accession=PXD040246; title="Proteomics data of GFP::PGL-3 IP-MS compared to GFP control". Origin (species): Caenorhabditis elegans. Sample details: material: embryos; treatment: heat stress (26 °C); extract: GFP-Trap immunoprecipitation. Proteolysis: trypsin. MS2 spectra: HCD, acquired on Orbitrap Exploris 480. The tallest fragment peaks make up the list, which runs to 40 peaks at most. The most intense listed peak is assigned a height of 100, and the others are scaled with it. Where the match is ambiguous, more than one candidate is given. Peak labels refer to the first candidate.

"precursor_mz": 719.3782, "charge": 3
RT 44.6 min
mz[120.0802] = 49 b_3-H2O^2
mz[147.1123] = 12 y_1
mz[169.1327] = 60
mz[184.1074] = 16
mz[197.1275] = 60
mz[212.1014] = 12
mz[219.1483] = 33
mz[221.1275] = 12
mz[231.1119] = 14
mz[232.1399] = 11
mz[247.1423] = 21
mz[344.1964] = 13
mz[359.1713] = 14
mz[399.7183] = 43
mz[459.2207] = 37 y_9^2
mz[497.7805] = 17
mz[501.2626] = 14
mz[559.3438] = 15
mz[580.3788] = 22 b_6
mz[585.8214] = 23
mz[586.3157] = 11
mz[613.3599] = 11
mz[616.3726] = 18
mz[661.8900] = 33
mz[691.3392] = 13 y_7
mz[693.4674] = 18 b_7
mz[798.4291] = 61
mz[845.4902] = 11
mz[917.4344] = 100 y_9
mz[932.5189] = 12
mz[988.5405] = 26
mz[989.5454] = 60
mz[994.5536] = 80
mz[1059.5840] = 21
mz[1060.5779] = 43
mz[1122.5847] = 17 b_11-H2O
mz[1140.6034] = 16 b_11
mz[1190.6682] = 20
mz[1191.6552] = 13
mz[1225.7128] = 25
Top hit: KGAPIIIADC[+57.0215]TVPEGDLAGMK
Est. probability: 90%
PTMs: carbamidomethylation on C10 | Molecular formula: C93H158N24O30S2 | Precursor error: +5.1 ppm | Share of listed intensity explained: 26% | From protein: glutamine--fructose-6-phosphate transaminase (isomerizing) (gfat-1, Q19130) | Residues: 656-676